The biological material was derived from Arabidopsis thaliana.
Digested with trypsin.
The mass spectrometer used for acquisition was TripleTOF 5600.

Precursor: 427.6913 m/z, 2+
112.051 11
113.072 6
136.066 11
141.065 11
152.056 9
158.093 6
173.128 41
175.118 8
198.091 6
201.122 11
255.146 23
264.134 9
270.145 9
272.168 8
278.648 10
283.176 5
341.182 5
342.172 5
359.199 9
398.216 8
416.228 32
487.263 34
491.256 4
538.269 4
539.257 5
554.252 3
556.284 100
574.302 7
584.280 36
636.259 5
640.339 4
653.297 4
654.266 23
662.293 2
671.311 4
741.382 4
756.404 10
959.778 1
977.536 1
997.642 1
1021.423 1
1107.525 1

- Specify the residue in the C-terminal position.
  That is arginine (R).

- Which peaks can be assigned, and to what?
  y6-H3PO4 556.284, a2 173.128, y5 487.263, y4 416.228, y6 654.266, y2-NH3 255.146, b2 201.122, y6-H3PO4 2+ 278.648, b3-H3PO4 270.145, y3 359.199, y1 175.118, y2 272.168, y4-H2O 398.216, y1-NH3 158.093, b4-H3PO4 341.182, y3-NH3 342.172, y6-H2O 636.259

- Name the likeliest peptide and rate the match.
  SLS(ph)AGSPR
How sure: 99%

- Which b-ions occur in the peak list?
  b2.

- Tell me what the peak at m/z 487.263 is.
  The ion y5 gives the peak at m/z 487.263; it corresponds to the last 5 residues (AGSPR), charge 1+.